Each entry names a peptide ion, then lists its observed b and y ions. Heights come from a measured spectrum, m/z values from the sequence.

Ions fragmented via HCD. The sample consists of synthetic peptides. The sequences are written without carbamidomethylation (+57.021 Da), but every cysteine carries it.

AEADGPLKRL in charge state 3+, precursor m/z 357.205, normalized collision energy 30
> 342.232 : 100 y6²⁺
> 435.264 : 38 y8²⁺
> 683.456 : 37 y6
> 416.298 : 36 y3
> 313.721 : 32 y5²⁺
> 399.745 : 32 y7²⁺
> 529.382 : 29 y4
> 626.435 : 25 y5
> 201.087 : 17 b2
> 798.483 : 17 y7
> 288.203 : 12 y2
> 499.785 : 11 y9²⁺
> 132.102 : 3 y1
> 869.520 : 2 y8

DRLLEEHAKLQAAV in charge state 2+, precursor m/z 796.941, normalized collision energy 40
> 756.389 : 100 b6
> 447.227 : 88 b7²⁺
> 627.346 : 34 b5
> 893.448 : 32 b7
> 964.485 : 32 b8
> 482.746 : 26 b8²⁺
> 546.793 : 22 b9²⁺
> 603.336 : 20 b10²⁺
> 272.135 : 15 b2
> 1092.580 : 14 b9
> 498.303 : 10 b4
> 189.123 : 8 y2
> 667.365 : 7 b11²⁺
> 385.219 : 6 b3
> 118.086 : 5 y1
> 388.219 : 2 y4
> 629.398 : 2 y6
> 702.883 : 2 b12²⁺
> 1205.664 : 2 b10
> 260.160 : 1 y3

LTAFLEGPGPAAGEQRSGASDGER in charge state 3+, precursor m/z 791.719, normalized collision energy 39
> 361.183 : 100 y3
> 849.893 : 46 y18²⁺
> 175.119 : 42 y1
> 821.382 : 22 y17²⁺
> 215.139 : 18 b2
> 914.414 : 18 y19²⁺
> 778.333 : 13 y8
> 744.345 : 12 y15²⁺
> 531.750 : 10 y10²⁺
> 970.956 : 10 y20²⁺
> 772.856 : 8 y16²⁺
> 433.245 : 7 b4
> 691.301 : 7 y7
> 660.300 : 6 y13²⁺
> 286.176 : 5 b3
> 624.782 : 5 y12²⁺
> 1044.491 : 4 y21²⁺
> 476.210 : 3 y4
> 563.242 : 3 y5
> 634.279 : 3 y6
> 695.819 : 3 y14²⁺
> 1080.009 : 2 y22²⁺
> 304.162 : 1 y2
> 467.720 : 1 y9²⁺
> 1062.492 : 1 y10

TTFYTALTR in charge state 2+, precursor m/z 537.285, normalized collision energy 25
> 871.467 : 100 y7
> 724.399 : 68 y6
> 561.336 : 61 y5
> 203.103 : 45 b2
> 460.288 : 19 y4
> 436.237 : 13 y7²⁺
> 350.171 : 9 b3
> 389.251 : 8 y3
> 276.167 : 5 y2
> 513.234 : 4 b4
> 486.761 : 3 y8²⁺
> 972.515 : 3 y8
> 614.282 : 1 b5

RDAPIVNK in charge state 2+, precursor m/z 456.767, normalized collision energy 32
> 553.309 : 100 b5
> 652.378 : 84 b6
> 261.156 : 55 y2
> 147.113 : 33 y1
> 343.172 : 32 b3
> 766.421 : 30 b7
> 360.224 : 12 y3
> 440.225 : 12 b4
> 272.135 : 11 b2
> 570.361 : 6 y5
> 220.616 : 5 b4²⁺

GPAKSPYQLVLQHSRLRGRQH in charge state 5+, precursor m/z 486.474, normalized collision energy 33
> 156.077 : 100 y1
> 533.982 : 94 y13³⁺
> 496.287 : 54 y12³⁺
> 576.668 : 52 y14³⁺
> 692.384 : 34 y17³⁺
> 663.710 : 29 b18³⁺
> 663.373 : 25 y16³⁺
> 463.264 : 24 y11³⁺
> 441.246 : 18 b5
> 155.081 : 15 b2
> 538.298 : 13 b6
> 631.022 : 11 y15³⁺
> 701.362 : 11 b7
> 354.214 : 9 b4
> 269.653 : 8 b6²⁺
> 694.393 : 8 y11²⁺
> 637.850 : 7 y10²⁺
> 743.927 : 7 y12²⁺
> 226.119 : 6 b3
> 415.214 : 6 b8²⁺
> 425.569 : 5 y10³⁺
> 505.292 : 5 y8²⁺
> 573.821 : 5 y9²⁺
> 800.469 : 4 y13²⁺
> 829.420 : 4 b8
> 256.153 : 3 y6³⁺
> 351.184 : 3 b7²⁺
> 864.498 : 3 y14²⁺
> 383.725 : 2 y6²⁺

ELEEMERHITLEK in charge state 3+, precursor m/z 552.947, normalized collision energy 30
> 707.853 : 100 y11²⁺
> 643.332 : 50 y10²⁺
> 578.811 : 34 y9²⁺
> 147.113 : 26 y1
> 490.287 : 22 y4
> 764.395 : 16 y12²⁺
> 513.291 : 14 y8²⁺
> 243.134 : 11 b2
> 276.155 : 10 y2
> 448.769 : 10 y7²⁺
> 389.239 : 9 y3
> 755.864 : 9 b12²⁺
> 603.371 : 8 y5
> 691.343 : 5 b11²⁺
> 740.430 : 4 y6
> 370.719 : 2 y6²⁺
> 1268.594 : 2 b10
> 372.177 : 1 b3

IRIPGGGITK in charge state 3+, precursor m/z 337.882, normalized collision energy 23
> 383.277 : 100 b3
> 532.309 : 73 y6
> 449.777 : 58 y9²⁺
> 315.184 : 46 y7²⁺
> 270.192 : 44 b2
> 248.160 : 41 y2
> 475.287 : 37 y5
> 537.351 : 21 b5
> 651.394 : 19 b7
> 629.362 : 16 y7
> 418.266 : 15 y4
> 361.245 : 11 y3
> 594.372 : 10 b6
> 147.113 : 9 y1
> 269.179 : 9 b5²⁺
> 238.147 : 7 y5²⁺
> 297.690 : 5 b6²⁺
> 192.142 : 4 b3²⁺
> 209.637 : 4 y4²⁺
> 240.668 : 4 b4²⁺
> 181.126 : 3 y3²⁺
> 326.200 : 2 b7²⁺
> 371.727 : 2 y8²⁺
> 764.478 : 2 b8

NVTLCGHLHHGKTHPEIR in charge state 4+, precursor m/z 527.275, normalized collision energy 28
> 631.660 : 100 y16³⁺
> 560.283 : 25 y14³⁺
> 597.978 : 17 y15³⁺
> 839.921 : 14 y14²⁺
> 214.119 : 11 b2
> 537.794 : 7 y9²⁺
> 288.203 : 6 y2
> 514.298 : 6 y4
> 759.905 : 6 y13²⁺
> 506.939 : 4 y13³⁺
> 606.323 : 4 y10²⁺
> 257.653 : 3 y4²⁺
> 469.264 : 3 y8²⁺
> 662.865 : 3 y11²⁺
> 752.405 : 3 y6
> 175.119 : 2 y1
> 315.166 : 2 b3
> 651.357 : 2 y5
> 664.683 : 2 y17³⁺